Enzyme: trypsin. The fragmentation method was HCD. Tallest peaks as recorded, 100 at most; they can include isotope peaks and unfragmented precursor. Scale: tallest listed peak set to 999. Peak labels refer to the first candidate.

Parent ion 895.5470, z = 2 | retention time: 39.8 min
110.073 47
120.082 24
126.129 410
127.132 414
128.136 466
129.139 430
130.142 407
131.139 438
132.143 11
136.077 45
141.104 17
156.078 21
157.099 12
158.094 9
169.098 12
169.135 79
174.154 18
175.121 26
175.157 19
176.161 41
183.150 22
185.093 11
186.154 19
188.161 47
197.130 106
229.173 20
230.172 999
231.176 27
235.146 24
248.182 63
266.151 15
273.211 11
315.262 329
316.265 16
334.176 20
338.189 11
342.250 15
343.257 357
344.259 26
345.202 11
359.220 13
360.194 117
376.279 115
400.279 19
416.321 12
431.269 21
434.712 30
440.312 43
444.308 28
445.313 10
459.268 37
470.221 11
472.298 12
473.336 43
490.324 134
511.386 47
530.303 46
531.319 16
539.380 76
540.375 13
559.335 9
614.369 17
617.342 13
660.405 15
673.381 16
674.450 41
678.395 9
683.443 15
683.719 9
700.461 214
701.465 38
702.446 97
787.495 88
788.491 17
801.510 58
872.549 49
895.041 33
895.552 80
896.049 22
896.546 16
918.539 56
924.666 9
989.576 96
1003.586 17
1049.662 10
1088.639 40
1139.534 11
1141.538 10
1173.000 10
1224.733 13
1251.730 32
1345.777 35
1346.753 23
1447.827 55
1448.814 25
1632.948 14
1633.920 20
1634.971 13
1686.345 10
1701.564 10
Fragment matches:
376.279: y1
490.324: y2
700.461: y4
787.495: y5
918.539: y6
989.576: y7
1088.639: y8
1447.827: y11
343.257: b1
440.312: b2
539.380: b3
702.446: b4
801.510: b5
872.549: b6
1003.586: b7
683.443: y4-NH3
617.342: y9-H2O²⁺
315.262: a1
511.386: a3
674.450: a4
157.099: int SP-CO
169.135: int PV-CO
185.093: int SP
197.130: int PV
360.194: int PVY
530.303: int PVYVA
136.077: imm(Y)
230.172: whole tag
126.129: tag reporter
127.132: tag reporter
128.136: tag reporter
129.139: tag reporter
130.142: tag reporter
131.139: tag reporter
132.143: tag reporter M+1
231.176: whole tag M+1
316.265: a1 M+1
344.259: b1 M+1
701.465: y4 M+1
Sequences that fit:
1. (tmt)-LPVYVAMSPINK(tmt), probability 99%
PTMs: a TMT 6/10/11-plex tag on the N-terminus and a TMT 6/10/11-plex tag on K12; Error: +12.1 ppm; Explained intensity: 83%